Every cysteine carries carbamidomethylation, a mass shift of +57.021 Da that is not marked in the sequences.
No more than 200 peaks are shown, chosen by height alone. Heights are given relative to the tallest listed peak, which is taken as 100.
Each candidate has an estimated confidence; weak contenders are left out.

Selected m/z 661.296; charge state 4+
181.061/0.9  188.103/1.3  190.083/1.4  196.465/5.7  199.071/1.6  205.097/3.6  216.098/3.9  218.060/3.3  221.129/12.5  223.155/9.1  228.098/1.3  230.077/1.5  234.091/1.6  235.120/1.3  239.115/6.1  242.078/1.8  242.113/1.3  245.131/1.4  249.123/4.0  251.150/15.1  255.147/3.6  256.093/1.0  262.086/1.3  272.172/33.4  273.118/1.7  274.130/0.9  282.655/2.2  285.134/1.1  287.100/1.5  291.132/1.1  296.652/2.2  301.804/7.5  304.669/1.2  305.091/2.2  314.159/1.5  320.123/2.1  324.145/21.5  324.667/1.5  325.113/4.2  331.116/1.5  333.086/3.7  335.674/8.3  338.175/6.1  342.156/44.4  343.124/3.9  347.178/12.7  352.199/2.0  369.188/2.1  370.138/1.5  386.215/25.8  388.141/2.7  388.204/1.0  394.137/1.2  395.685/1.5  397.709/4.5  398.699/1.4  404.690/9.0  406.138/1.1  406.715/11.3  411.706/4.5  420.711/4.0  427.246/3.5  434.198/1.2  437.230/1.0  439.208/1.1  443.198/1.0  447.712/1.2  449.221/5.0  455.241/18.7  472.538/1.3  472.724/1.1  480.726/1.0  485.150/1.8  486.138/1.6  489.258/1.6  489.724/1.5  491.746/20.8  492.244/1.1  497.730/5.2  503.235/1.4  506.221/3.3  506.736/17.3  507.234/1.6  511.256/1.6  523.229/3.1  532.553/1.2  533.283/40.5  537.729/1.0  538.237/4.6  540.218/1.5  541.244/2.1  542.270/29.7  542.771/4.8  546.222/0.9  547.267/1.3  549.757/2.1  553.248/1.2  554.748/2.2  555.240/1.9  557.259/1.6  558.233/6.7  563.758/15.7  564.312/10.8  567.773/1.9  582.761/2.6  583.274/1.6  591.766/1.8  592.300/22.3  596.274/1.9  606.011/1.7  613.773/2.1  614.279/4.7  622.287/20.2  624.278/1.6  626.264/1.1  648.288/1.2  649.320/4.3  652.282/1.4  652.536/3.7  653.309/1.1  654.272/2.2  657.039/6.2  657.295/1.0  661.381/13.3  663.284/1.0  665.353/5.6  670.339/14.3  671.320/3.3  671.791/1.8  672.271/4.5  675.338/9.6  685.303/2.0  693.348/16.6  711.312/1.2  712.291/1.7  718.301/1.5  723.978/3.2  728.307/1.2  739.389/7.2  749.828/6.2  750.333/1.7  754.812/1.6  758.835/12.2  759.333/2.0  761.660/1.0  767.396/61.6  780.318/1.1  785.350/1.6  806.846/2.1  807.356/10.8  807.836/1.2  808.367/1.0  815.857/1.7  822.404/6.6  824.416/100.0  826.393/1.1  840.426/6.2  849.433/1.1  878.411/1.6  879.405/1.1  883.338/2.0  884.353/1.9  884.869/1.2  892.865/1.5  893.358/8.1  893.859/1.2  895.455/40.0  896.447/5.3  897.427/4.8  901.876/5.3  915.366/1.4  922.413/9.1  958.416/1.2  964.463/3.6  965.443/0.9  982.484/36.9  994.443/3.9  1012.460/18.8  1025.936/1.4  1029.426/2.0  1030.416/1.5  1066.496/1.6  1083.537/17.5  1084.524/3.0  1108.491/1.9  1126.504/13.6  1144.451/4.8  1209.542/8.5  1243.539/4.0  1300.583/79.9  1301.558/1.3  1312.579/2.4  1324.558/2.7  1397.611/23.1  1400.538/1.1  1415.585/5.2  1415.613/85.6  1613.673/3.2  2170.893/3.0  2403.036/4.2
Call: GFHIHTFGDNTN[Deamidated]GCTSAGPHFNPR [99%]
Formula: C114H160N36O36S; Bonds covered: 21 of 23; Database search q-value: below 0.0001; Protein match: Superoxide dismutase [Cu-Zn] (SMACR_05035, A0A8S9A5J0); Protein's organism: Sordaria macrospora; Observed mass: 2641.155 Da; Order taken from the database: G1-F2, P23-R24
Ions assigned: y7 = 824.416 | y13 = 1415.613 | y12 = 1300.583 | y6 = 767.396 | b3 = 342.156 | y4 = 533.283 | y8 = 895.455 | y9 = 982.484 | y2 = 272.172 | y10 2+ = 542.270 | y3 = 386.215 | y13-H2O = 1397.611 | b5 = 592.300 | b3-H2O = 324.145 | y9 2+ = 491.746 | y11 2+ = 622.287 | b9 = 1012.460 | b4 = 455.241 | y10 = 1083.537 | b9 2+ = 506.736 | b6 = 693.348 | b10 2+ = 563.758 | HI internal = 251.150 | y5 = 670.339 | b10 = 1126.504 | b6 2+ = 347.178 | TF-CO internal = 221.129 | y14 2+ = 758.835 | b6-H2O = 675.338 | HI-CO internal = 223.155 | b11-H2O = 1209.542 | y5 2+ = 335.674 | y17-NH3 2+ = 893.358 | b7-H2O = 822.404 | p-NH3 4+ = 657.039 | y14-H2O 2+ = 749.828 | b6-H2O 2+ = 338.175 | HT internal = 239.115 | a6 = 665.353 | y17 2+ = 901.876 | b9-H2O 2+ = 497.730 | b8 2+ = 449.221 | y10 2+ isotope = 542.771 | b8 = 897.427 | b11 2+ = 614.279 | b7-H2O 2+ = 411.706 | b7 2+ = 420.711 | TF internal = 249.123 | b9-H2O = 994.443 | NT internal = 216.098 | N[Deamidated]GC internal = 333.086 | b2 = 205.097 | y2-NH3 = 255.147 | a4 = 427.246 | y14 3+ = 506.221 | GC internal = 218.060 | y15-NH3 = 1613.673 | y20-NH3 = 2170.893 | b12-H2O = 1324.558 | b5 2+ = 296.652 | b10-H2O 2+ = 554.748 | y11-NH3 2+ = 613.773 | y15-H2O 2+ = 806.846 | y3-NH3 = 369.188 | FGD internal = 320.123 | y14 2+ isotope = 759.333 | IHT internal = 352.199 | b10-H2O = 1108.491 | b10-NH3 2+ = 555.240 | b12 2+ = 671.791 | y15 2+ = 815.857 | y14-H2O 2+ isotope = 750.333 | HIHT internal = 489.258 | CT-CO internal = 234.091 | b9 2+ isotope = 507.234 | y10-NH3 = 1066.496 | DN internal = 230.077 | y17-H2O 2+ = 892.865 | a3 = 314.159 | GDN internal = 287.100 | y19 2+ = 1025.936 | PH internal = 235.120 | y13 3+ = 472.538 | NT-CO internal = 188.103 | CT internal = 262.086 | y17-NH3 2+ isotope = 893.859 | y12 3+ = 434.198 | y5-NH3 = 653.309 | GCTS internal = 406.138 | b14 2+ = 780.318 | FH internal = 285.134 | GPHF internal = 439.208 | y9 2+ isotope = 492.244 | b4-H2O = 437.230 | b12-NH3 2+ = 663.284 | p-NH3 4+ isotope = 657.295

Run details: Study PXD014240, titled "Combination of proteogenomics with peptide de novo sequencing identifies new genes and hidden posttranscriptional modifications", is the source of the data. The sample was obtained from Sordaria macrospora. Recorded for this sample: strain: R19027 (wild type); genotype: wild type; genome: PRJNA391581; material: mycelium; time: 7 days; medium: BMM liquid medium; method: trypsin digestion, pH 8. Proteolysis: trypsin.